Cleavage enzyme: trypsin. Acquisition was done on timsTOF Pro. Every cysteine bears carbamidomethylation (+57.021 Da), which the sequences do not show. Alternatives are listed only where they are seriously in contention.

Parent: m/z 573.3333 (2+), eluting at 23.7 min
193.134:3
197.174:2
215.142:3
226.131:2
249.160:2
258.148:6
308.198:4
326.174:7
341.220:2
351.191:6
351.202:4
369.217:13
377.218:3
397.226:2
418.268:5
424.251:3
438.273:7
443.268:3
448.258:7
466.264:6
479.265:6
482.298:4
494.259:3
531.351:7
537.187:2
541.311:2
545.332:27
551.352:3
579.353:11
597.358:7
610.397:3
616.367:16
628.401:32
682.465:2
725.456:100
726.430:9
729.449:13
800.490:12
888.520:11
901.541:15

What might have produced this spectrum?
{"GSLYPPLSAIK": "very high, 99%"}

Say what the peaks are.
y(4)	418.268
y(5)	531.351
y(6)	628.401
y(7)	725.456
y(8)	888.520
b(3)	258.148
y(6)-H2O	610.397
PPL internal	308.198
PPLSA internal	466.264
PLSAI internal	482.298
PPLSAI internal	579.353
Likely also present: EITALAPSTIK [z=2] - y(5) 545.332, y(6) 616.367, y(7) 729.449, y(8) 800.490, y(9) 901.541